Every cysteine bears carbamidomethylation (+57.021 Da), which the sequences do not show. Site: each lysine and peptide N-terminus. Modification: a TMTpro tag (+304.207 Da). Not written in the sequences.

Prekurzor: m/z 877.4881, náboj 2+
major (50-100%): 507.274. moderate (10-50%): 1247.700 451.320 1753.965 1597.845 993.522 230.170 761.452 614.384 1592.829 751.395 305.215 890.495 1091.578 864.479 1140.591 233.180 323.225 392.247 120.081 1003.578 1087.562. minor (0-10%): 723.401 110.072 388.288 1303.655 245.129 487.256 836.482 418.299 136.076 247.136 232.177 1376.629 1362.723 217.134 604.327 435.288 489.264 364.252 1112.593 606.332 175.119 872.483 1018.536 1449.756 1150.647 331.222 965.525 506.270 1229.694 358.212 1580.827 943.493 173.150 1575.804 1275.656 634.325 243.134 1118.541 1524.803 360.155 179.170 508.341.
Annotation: 120.081 -> Imm-F, 136.076 -> Imm-Y, 217.134 -> internal PF-CO, 243.134 -> internal LE, 245.129 -> internal PF, 305.215 -> tag ion, 358.212 -> internal PFL, 360.155 -> internal DPF, 364.252 -> a1+, 392.247 -> b1+, 451.320 -> y1+, 487.256 -> internal PFLE, 489.264 -> b2-H2O+, 507.274 -> b2+, 604.327 -> b3+, 614.384 -> y2+, 634.325 -> internal PFLEF, 723.401 -> a4+, 751.395 -> b4+, 761.452 -> y3+, 836.482 -> a5+, 864.479 -> b5+, 872.483 -> y4-H2O+, 890.495 -> y4+, 965.525 -> a6+, 993.522 -> b6+, 1003.578 -> y5+, 1112.593 -> a7+, 1140.591 -> b7+, 1150.647 -> y6+, 1229.694 -> y7-H2O+, 1247.700 -> y7+, 1275.656 -> a8+, 1303.655 -> b8+, 1362.723 -> y8+, 1753.965 -> parent+
Interpretation: SDPFLEFYK (99%)
Explained intensity: 70%
Cleavages seen: 8 of 8
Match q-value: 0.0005
Precursor neutral mass: 1752.962 Da
Residues the ladder does not order: none

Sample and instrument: This sample is of Python bivittatus origin. Proteins were proteolysed with trypsin. For these measurements the instrument was Q Exactive HF-X. Fragment m/z values are singly charged equivalents where a charge could be assigned, and as recorded otherwise.